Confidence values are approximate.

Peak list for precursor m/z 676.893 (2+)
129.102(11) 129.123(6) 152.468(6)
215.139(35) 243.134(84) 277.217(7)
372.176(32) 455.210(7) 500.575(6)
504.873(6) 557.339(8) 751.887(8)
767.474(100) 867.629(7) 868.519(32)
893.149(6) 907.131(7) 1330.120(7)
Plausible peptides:
1) LEELTPLAKNPK	good
Modifications: none; Molecular formula: C61H105N15O19; Monoisotopic mass: 1351.7711 Da; Bond coverage: 5 of 11; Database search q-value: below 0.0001; Source protein: 4Fe-4S ferredoxin iron-sulfur binding domain protein (NVIE_000360, A0A060HBR3)
Fragment matches: y(7) (767.47), b(2) (243.13), a(2) (215.14), b(3) (372.18), y(8) (868.52), y(1)-H2O (129.10), y(5) (557.34)

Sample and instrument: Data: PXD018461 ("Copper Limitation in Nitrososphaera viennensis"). Source species: Nitrososphaera viennensis EN76. Sample details: strain: EN76; material: cells; treatment: copper limitation (TETA chelator); time: 13 days; extract: TRIzol protein extract. Proteolysis was carried out with trypsin. Spectrometer: Q Exactive Plus. Fragment m/z values are singly charged equivalents where a charge could be assigned, and as recorded otherwise.